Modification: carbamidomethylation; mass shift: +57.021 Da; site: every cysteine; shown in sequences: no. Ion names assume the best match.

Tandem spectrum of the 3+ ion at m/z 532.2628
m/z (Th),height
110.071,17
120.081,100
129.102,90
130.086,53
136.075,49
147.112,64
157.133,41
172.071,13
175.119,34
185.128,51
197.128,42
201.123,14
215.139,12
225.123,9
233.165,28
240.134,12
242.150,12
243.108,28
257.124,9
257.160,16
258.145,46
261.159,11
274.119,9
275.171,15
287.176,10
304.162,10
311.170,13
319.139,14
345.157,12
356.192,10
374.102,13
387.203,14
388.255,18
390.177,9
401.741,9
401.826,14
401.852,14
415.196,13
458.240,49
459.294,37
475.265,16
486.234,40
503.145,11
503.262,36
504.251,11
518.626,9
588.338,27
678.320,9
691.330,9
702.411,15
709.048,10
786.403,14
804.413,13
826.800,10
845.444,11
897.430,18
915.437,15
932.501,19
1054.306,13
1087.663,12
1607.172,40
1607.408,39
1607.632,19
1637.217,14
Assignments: {"y1": 147.11, "y2": 275.17, "y3": 388.26, "y4": 459.29, "y5": 588.34, "b2": 185.13, "b3": 242.15, "b4": 356.19, "b5": 503.26, "y1-H2O": 129.10, "y1-NH3": 130.09, "y2-H2O": 257.16, "y2-NH3": 258.15, "y7-CH4SO": 786.40, "y8-CH4SO": 915.44, "b5-NH3": 486.23, "a2": 157.13, "a5": 475.27, "internal-AGN": 243.11, "internal-GNF": 319.14, "internal-AGNF": 390.18, "Imm-F": 120.08}
Assignment: LAGNFLEDM(+15.99)EAIQK
ID confidence: 99%
Could also be: n/a
Theoretical neutral mass: 1593.7709 Da
Mass error: -2.7 ppm
Explained intensity: 51%
Backbone bonds with an ion: 9 of 13
Observed mass: 1593.767 Da
Order taken from the database: L1-A2, L6-M9

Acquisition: Source species: Schistosoma mansoni. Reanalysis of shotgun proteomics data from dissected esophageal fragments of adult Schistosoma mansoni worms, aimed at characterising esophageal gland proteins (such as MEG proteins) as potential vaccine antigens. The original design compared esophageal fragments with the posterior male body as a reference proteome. Sample conditions: material: esophageal fragment of adult worm; time: adult, 45 days after mouse infection. Cleavage enzyme: trypsin. Acquired on Q Exactive HF.